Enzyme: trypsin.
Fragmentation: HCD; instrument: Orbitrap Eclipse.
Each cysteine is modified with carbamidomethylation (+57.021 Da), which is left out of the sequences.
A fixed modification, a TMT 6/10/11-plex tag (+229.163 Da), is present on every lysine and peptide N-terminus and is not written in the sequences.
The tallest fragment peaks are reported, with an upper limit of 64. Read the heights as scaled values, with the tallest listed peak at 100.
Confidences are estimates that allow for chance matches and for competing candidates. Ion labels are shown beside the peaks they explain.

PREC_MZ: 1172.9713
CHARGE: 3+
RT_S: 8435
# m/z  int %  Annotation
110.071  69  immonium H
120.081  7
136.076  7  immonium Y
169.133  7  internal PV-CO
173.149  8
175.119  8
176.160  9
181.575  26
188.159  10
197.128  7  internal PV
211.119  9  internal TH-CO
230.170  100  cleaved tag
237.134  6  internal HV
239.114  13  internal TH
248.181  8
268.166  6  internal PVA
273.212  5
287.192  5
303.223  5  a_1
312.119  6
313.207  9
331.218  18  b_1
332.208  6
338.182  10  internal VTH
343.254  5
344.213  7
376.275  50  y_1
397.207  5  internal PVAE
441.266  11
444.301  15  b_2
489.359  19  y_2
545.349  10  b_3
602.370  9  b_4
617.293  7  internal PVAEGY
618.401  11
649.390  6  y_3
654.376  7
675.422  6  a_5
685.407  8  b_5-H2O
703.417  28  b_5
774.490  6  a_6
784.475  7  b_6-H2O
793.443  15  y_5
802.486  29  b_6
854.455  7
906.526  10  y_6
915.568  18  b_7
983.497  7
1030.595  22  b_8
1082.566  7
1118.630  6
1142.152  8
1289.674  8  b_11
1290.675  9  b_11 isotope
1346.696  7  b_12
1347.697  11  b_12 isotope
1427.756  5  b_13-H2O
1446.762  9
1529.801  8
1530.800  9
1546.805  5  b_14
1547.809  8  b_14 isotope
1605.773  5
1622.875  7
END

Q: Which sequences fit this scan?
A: TLTGTVIDSGDGVTHVIPVAEGYVIGSCIK
Certainty: 0.99
Runners-up: none

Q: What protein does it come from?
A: Actin-related protein 3 (Actr3, Q99JY9), residues 162 to 191.

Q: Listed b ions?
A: b1, b2, b3, b4, b5, b6, b7, b8, b11, b12 and b14.

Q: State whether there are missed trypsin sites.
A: None.